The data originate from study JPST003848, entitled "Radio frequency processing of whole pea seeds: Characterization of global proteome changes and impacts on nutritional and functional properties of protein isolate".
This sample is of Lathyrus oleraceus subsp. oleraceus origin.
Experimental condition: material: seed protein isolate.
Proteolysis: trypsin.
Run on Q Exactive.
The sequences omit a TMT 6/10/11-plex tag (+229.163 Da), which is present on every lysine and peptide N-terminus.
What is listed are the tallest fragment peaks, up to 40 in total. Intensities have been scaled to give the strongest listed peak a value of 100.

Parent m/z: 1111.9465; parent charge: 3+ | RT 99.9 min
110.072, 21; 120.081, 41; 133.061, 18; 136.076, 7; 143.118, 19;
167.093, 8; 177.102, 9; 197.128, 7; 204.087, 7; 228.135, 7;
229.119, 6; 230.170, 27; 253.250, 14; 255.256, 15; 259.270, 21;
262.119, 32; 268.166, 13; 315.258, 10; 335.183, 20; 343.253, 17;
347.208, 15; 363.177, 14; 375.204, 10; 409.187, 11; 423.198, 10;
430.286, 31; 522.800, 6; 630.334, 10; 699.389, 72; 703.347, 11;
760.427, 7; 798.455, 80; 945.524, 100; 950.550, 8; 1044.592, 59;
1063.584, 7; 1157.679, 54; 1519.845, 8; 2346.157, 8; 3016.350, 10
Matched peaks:
ion	m/z
b7+	945.524
b6+	798.455
b5+	699.389
b8+	1044.592
b9+	1157.679
F immonium	120.081
internal GFG	262.119
b2+	430.286
cleaved tag	230.170
H immonium	110.072
y1+	133.061
b1+	343.253
internal PAGH	363.177
internal PVA	268.166
a1+	315.258
internal IGFG	375.204
b17++	950.550
b13+	1519.845
internal PV	197.128
y2-H2O+	228.135
b13++	760.427
y2-NH3+	229.119
Plausible peptides:
#1 LSPGDVFVIPAGHPVAINASSDLNLIGFGIN, probability 90%
Mods: only the fixed ones | Monoisotopic mass: 3332.7972 Da | Mass error: +6.1 ppm | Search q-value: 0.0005